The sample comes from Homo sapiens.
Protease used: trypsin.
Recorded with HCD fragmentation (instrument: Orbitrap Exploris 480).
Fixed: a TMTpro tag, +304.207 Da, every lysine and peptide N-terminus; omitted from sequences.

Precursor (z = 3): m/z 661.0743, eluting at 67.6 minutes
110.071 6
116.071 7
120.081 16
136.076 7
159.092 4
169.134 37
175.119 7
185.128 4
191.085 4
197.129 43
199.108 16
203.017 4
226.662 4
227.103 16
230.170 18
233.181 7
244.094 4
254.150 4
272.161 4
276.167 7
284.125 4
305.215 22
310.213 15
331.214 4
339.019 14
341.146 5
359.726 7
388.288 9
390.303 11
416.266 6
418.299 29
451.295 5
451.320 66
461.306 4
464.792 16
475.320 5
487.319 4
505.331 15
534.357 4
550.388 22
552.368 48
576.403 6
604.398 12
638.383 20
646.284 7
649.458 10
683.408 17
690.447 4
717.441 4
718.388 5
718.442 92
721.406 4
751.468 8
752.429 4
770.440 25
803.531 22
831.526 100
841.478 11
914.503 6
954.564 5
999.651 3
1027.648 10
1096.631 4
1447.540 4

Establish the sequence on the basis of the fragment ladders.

Precursor: m/z 661.0743; charge: 3+; neutral mass: 1980.201 Da.

The y-ion series, read from the C-terminus, with a start of 19.018 (water plus a proton):
y1 451.320: +432.302 = K(+304.21)
y2 552.368: +101.048 = T
y3 683.408: +131.040 = M
y4 770.440: +87.032 = S
y5 841.478: +71.038 = A
y6 954.564: +113.086 = L/I
From the final y ion to the full peptide (MH+): 1026.64 = residues not identified by this step

Series: b; read from: N-terminus; start: a proton (1.007):
b1 418.299: +417.292 = L/I with the terminal +304.21
b2 505.331: +87.032 = S
b3 604.398: +99.067 = V
b 718.442: +114.044 = a mass that would fit N, or G + G
b 831.526: +113.084 = L/I
b 1027.648: +196.122 = a gap consistent with P + V

That gives LSV<gap 114.044>L<gap 196.122>LASMTK; these steps do not settle the rest. Leu and Ile weigh the same, so both are written L.

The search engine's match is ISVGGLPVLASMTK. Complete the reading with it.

The gap of 114.044 is GG, calculated 114.043.
The gap of 196.122 is PV, calculated 196.121.
Calculated mass 1980.194 Da; observed 1980.201 Da.

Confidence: 0.99
Identified fragments:
- y1, 451.320
- y2, 552.368
- y3, 683.408
- y4, 770.440
- y5, 841.478
- y6, 954.564
- b1, 418.299
- b2, 505.331
- b3, 604.398
- b5, 718.442
- b6, 831.526
- b8, 1027.648
- y2-18, 534.357
- y4-18, 752.429
- b2-18, 487.319
- a1, 390.303
- a3, 576.403
- a5, 690.447
- a6, 803.531
- a8, 999.651
- int. PV-28, 169.134
- int. LA, 185.128
- int. PV, 197.129
- int. LAS-18, 254.150
- int. LAS, 272.161
- int. LPV, 310.213
- intact tag, 305.215